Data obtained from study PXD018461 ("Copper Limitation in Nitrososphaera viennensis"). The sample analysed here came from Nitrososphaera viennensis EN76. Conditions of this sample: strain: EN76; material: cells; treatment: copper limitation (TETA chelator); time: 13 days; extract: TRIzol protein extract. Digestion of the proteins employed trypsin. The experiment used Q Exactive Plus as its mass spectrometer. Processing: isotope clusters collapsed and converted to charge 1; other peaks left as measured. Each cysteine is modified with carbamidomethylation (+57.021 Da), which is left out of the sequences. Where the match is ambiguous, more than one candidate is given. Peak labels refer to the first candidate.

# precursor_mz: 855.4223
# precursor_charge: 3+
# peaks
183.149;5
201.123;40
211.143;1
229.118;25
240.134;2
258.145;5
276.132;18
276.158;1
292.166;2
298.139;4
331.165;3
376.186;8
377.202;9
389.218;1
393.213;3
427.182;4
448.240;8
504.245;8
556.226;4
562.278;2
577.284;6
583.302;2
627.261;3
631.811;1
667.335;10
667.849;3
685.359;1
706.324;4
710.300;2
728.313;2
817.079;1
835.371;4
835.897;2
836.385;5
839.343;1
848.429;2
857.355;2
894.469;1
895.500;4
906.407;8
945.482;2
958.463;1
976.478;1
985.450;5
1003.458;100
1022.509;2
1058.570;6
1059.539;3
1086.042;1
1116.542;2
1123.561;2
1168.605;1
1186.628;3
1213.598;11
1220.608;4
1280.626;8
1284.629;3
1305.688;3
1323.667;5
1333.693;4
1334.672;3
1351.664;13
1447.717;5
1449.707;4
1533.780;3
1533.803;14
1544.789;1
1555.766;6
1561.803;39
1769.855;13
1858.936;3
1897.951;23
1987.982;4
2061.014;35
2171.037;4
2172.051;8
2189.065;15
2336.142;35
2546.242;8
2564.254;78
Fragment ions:
| m/z | ion |
|---|---|
| 276.158 | y2 +EK |
| 377.202 | y3 +T |
| 448.240 | y4 +A |
| 577.284 | y5 +E |
| 706.324 | y6 +E |
| 835.371 | y7 +E |
| 906.407 | y8 +A |
| 1003.458 | y9 +P |
| 1116.542 | y10 +I |
| 1213.598 | y11 +P |
| 1284.629 | y12 +A |
| 1555.766 | y14 +RD |
| 835.897 | y15^2 +D |
| 1769.855 | y16 +V |
| 1897.951 | y17 +K |
| 2061.014 | y18 +Y |
| 2189.065 | y19 +Q |
| 2336.142 | y20 +F |
| 817.079 | y21^3 +I |
| 229.118 | b2 +DI |
| 376.186 | b3 +F |
| 504.245 | b4 +Q |
| 894.469 | b7 +YKV |
| 583.302 | b9^2 +DR |
| 1280.626 | b10 +D |
| 1351.664 | b11 +A |
| 1561.803 | b13 +PI |
| 1858.936 | b16 +PAE |
| 1987.982 | b17 +E |
| 258.145 | y2-18 |
| 985.450 | y9-18 |
| 2172.051 | y19-17 |
| 1086.042 | y19-18^2 |
| 631.811 | b10-18^2 |
| 667.335 | b11-18^2 |
| 1544.789 | b13-17 |
| 2171.037 | b19-17 |
| 201.123 | a2 |
| 1323.667 | a11 |
| 1533.803 | a13 |
| 2564.254 | prec |
| 183.149 | internal PI-28 |
| 211.143 | internal PI |
| 276.132 | internal FQ |
| 292.166 | internal YK |
| 298.139 | internal PAE |
| 389.218 | internal IFQ |
| 427.182 | internal PAEE |
| 556.226 | internal PAEEE |
| 627.261 | internal PAEEEA |
Candidates:
1) DIFQYKVDRDAPIPAEEEATEK, 99%
Explained intensity: 87%; Protein's organism: Nitrososphaera viennensis; Residues whose order the peaks leave open: E21-K22